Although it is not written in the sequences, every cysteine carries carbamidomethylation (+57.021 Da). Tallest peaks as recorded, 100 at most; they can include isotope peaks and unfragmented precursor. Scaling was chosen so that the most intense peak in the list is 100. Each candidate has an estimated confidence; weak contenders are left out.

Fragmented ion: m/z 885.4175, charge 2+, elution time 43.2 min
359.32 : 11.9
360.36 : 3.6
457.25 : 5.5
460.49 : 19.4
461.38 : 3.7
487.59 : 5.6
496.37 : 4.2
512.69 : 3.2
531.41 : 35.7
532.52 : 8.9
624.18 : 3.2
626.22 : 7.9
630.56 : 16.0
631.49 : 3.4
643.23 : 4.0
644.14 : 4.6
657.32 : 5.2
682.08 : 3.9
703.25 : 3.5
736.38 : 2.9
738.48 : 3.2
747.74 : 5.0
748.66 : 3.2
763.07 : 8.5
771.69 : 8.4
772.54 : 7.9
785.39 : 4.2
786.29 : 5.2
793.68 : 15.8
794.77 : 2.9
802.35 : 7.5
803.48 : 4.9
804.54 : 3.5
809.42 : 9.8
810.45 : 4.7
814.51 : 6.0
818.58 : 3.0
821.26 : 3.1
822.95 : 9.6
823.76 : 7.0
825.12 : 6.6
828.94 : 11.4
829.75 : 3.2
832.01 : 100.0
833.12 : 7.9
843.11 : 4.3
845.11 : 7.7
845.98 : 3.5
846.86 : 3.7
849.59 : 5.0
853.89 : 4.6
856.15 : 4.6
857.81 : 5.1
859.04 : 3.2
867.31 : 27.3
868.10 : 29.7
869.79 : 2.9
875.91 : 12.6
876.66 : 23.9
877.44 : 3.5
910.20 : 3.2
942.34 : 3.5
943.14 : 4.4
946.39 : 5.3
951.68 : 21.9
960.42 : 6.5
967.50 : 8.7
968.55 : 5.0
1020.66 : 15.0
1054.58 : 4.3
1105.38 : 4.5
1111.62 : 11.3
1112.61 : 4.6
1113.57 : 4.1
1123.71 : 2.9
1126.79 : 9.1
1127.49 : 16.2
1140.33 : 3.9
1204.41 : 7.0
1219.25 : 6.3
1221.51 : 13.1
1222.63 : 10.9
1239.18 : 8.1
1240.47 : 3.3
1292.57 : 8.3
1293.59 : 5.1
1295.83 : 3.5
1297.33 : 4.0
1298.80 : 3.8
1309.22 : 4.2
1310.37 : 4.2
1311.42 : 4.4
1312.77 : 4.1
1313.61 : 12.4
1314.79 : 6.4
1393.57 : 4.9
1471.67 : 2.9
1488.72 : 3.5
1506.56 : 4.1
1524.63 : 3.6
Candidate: none found
Precursor neutral mass: 1768.820 Da

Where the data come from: Derived from Verticillium longisporum. Sample details: strain: Vl43; material: culture supernatant (exoproteome); medium: simulated xylem medium; time: 4 days in test medium after 4 days pre-culture. Proteins were subjected to digestion with trypsin. MS instrument: LTQ Orbitrap Velos | fragmentation: CID. The fragment scans are low resolution (about ±0.5 m/z).